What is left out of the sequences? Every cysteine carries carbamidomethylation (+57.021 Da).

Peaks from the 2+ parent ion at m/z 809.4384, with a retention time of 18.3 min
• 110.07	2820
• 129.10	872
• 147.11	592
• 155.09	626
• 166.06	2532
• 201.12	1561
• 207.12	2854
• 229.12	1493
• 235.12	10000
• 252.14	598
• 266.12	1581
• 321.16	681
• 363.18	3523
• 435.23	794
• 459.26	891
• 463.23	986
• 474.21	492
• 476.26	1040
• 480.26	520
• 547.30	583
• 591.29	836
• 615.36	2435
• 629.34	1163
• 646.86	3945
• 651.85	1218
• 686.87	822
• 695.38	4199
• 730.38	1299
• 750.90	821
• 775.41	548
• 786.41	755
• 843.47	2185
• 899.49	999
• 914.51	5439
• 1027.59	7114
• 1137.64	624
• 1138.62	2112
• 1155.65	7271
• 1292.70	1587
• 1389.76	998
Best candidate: VEPHQLAIDRPSQK (prob. 99%)
Chemical formula: C70H116N22O22
Precursor mass error: -0.7 ppm
Organism: Homo sapiens
Assigned peaks:
  147.11 y1
  459.26 y4
  615.36 y5
  730.38 y6
  843.47 y7
  914.51 y8
  1027.59 y9
  1155.65 y10
  1292.70 y11
  646.86 y11++
  1389.76 y12
  695.38 y12++
  229.12 b2
  463.23 b4
  591.29 b5
  775.41 b7
  129.10 y1-H2O
  1137.64 y10-H2O
  1138.62 y10-NH3
  686.87 y12-NH3++
  750.90 y13-H2O++
  201.12 a2
  435.23 a4
  207.12 internal PH-CO
  235.12 internal PH
  266.12 internal HQ
  363.18 internal PHQ
  476.26 internal PHQL
  547.30 internal PHQLA
  110.07 imm H

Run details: Species: Homo sapiens. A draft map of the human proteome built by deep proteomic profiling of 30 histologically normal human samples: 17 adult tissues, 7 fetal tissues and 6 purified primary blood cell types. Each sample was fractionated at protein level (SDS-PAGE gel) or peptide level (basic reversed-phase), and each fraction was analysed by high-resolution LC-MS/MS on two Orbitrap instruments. Experimental condition: clinical group: histologically normal; time: fetal; material: brain; extract: SDS-PAGE gel protein fractionation; method: gel fractionation, LTQ Orbitrap Velos; fraction: 19. The proteins had been digested by trypsin. Dissociation method: HCD.